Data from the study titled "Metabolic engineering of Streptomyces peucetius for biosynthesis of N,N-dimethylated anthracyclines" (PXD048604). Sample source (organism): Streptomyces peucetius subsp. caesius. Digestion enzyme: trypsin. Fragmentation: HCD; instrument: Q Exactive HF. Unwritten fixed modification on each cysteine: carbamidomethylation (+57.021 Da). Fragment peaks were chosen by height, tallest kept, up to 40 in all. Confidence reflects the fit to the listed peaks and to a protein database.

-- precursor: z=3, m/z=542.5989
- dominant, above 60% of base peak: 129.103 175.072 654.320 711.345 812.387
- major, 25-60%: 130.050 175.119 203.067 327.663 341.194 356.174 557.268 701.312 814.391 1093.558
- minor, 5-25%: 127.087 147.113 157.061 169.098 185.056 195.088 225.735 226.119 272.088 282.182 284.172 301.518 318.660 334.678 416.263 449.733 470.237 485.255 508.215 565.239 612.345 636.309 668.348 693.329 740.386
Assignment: DSSDKPALTGPSEGHK (almost certain)
Modifications: none | Chemical formula: C67H108N20O27 | Calculated monoisotopic mass: 1624.7693 Da | Error: +3.4 ppm | Explained intensity: 77% | Cleavages seen: 11 of 15 | Observed mass: 1624.775 Da
Peaks accounted for: {"y1-H2O+": 129.103, "y7+": 711.345, "a2+": 175.072, "y8+": 812.387, "y6+": 654.320, "y5+": 557.268, "b7+": 701.312, "y6++": 327.663, "b2+": 203.067, "y3+": 341.194, "b8+": 814.391, "y7++": 356.174, "y11+": 1093.558, "internal-PA": 169.098, "y2+": 284.172, "y6-H2O++": 318.660, "internal-GH": 195.088, "y6-H2O+": 636.309, "internal-PAL": 282.182, "y4+": 470.237, "y1+": 147.113, "y7-H2O+": 693.329, "b2-H2O+": 185.056, "b3-H2O+": 272.088, "internal-PSEGH": 508.215}